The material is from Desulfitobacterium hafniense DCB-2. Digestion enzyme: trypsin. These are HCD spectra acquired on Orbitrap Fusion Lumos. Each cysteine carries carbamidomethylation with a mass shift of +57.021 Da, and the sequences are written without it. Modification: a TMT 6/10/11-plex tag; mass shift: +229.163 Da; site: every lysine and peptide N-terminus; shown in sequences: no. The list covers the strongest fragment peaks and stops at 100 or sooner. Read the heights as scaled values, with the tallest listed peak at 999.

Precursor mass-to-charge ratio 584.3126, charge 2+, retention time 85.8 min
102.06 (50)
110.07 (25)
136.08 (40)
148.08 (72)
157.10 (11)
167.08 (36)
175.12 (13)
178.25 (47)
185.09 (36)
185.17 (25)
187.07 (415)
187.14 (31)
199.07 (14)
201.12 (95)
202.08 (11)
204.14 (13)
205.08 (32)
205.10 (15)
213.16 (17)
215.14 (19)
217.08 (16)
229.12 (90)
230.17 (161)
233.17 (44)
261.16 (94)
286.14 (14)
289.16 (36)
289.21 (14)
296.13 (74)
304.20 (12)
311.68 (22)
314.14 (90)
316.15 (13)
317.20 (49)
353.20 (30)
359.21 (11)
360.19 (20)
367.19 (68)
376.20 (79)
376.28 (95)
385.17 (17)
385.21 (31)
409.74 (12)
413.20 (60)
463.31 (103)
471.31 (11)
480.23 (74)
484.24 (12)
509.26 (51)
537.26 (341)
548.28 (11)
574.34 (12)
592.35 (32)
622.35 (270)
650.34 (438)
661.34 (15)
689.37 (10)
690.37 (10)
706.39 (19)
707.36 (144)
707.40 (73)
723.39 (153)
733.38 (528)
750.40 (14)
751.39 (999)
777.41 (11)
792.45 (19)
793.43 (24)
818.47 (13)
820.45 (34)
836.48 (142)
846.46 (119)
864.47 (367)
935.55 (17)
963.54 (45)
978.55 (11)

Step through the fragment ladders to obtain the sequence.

The precursor is at m/z 584.3126, its charge is 2+, and its neutral mass is 1166.611 Da.

b ions: N-terminus first, starting mass one proton (1.007):
b1 317.20: +316.19 = S with the terminal +229.16
b2 480.23: +163.03 = M(+31.99)
b3 537.26: +57.03 = G
b4 650.34: +113.08 = L/I
b5 751.39: +101.05 = T
b6 864.47: +113.08 = L/I
b7 963.54: +99.07 = V
Delta (MH+ - H2O - last b): 186.07 = a gap (could be W, or A + D, or E + G, in either order)

Result: SM(diox)GLTLV<186.07>, incomplete where a mass is shown. Mass does not tell L from I, so L stands for either.

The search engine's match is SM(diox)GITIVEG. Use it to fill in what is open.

EG weighs 186.064, for the gap of 186.07.
Calculated mass 1166.606 Da; observed 1166.611 Da.

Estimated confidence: 90%
Fragment ions:
751.39 b5
733.38 b5-H2O
650.34 b4
187.07 y2-H2O
864.47 b6
537.26 b3
622.35 a4
230.17 cleaved tag
723.39 a5
836.48 a6
846.46 b6-H2O
201.12 int. VE-CO
229.12 int. VE
480.23 b2
509.26 a3
102.06 imm E
317.20 b1
963.54 b7
205.08 y2
187.14 int. IT-CO
185.17 int. IV-CO
215.14 int. IT
213.16 int. IV
935.55 a7
289.21 a1
286.14 y3-H2O